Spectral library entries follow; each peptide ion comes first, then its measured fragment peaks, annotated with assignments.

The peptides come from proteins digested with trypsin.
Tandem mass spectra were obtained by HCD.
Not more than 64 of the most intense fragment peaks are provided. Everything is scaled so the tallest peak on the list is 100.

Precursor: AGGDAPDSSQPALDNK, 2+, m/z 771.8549
155.080 <3>
160.122 <2>
168.066 <4>
169.097 <6> internal AP
185.092 <6> internal PD-CO
186.076 <4>
186.087 <6> b3
187.071 <3> internal DA
204.086 <10>
212.102 <3>
213.086 <7> internal PD
227.730 <18>
227.746 <100>
230.077 <10> internal DN
244.093 <2> internal GDA
244.128 <3> y2-NH3
255.108 <3>
256.093 <4>
261.155 <20> y2
261.173 <3>
273.118 <3> a4
274.091 <3>
282.180 <4> internal PAL
283.103 <7> b4-H2O
299.136 <3>
300.118 <6> internal PDS
301.114 <26> b4
326.145 <6>
327.129 <10>
341.217 <8>
344.156 <11> a5
354.140 <6> b5-H2O
369.139 <4>
372.150 <22> b5
376.182 <18> y3
397.208 <6> internal PALD
404.178 <2>
489.265 <9> y4
497.200 <3>
515.208 <9> internal PDSSQ
529.264 <3>
560.302 <3> y5
586.284 <19> y11(2+)
621.798 <9> y12(2+)
640.329 <4> y6-NH3
657.354 <51> y6
707.829 <4> y14(2+)
736.909 <3>
742.999 <3>
758.296 <4> b9
762.850 <5> prec-H2O(2+)
763.348 <6> prec-H2O(2+) 13C
768.392 <3> y7-NH3
868.342 <4> b10-H2O
872.445 <6> y8
886.351 <10> b10
911.414 <5>
959.476 <10> y9
1040.430 <2>
1074.498 <7> y10
1075.516 <2>
1167.524 <4> b13
1171.556 <53> y11
1282.550 <3> b14
Match probability: 99%